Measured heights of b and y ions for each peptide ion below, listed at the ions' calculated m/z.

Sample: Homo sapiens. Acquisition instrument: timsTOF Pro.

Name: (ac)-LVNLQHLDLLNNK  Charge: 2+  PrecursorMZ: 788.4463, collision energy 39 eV
[1321.722, 45%] = y11, [1315.737, 39%] = b11
[1207.679, 19%] = y10, [1201.694, 11%] = b10
[1094.595, 45%] = y9, [1088.610, 50%] = b9
[975.526, 47%] = b8, [966.537, 76%] = y8
[860.499, 39%] = b7, [829.478, 24%] = y7
[747.415, 59%] = b6, [716.394, 99%] = y6
[610.356, 39%] = b5, [601.367, 38%] = y5
[488.283, 44%] = y4, [482.297, 29%] = b4
[375.199, 100%] = y3, [369.213, 31%] = b3
[261.156, 60%] = y2, [255.170, 69%] = b2

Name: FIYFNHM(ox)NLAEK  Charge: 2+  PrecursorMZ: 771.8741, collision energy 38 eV
[1282.589, 42%] = y10, [1119.525, 34%] = y9
[972.457, 54%] = y8, [969.429, 60%] = b7
[858.414, 42%] = y7, [822.393, 31%] = b6
[721.355, 100%] = y6, [685.334, 48%] = b5
[574.320, 50%] = y5, [571.292, 42%] = b4
[460.277, 61%] = y4, [424.223, 44%] = b3
[347.193, 38%] = y3, [276.155, 32%] = y2
[261.160, 73%] = b2

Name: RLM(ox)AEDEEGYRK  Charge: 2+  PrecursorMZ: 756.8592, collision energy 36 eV
[1356.610, 12%] = y11, [1210.505, 30%] = b10
[1025.453, 35%] = y8, [990.420, 12%] = b8
[781.384, 34%] = y6, [732.334, 73%] = b6
[652.341, 61%] = y5, [617.308, 92%] = b5
[523.299, 71%] = y4, [270.192, 100%] = b2

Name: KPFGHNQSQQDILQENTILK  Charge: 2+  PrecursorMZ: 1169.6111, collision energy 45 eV
[1529.817, 77%] = y13, [1186.668, 55%] = y10
[1024.496, 31%] = b9, [845.473, 100%] = y7
[809.405, 95%] = b7, [717.414, 94%] = y6
[588.372, 55%] = y5, [567.304, 30%] = b5
[474.329, 69%] = y4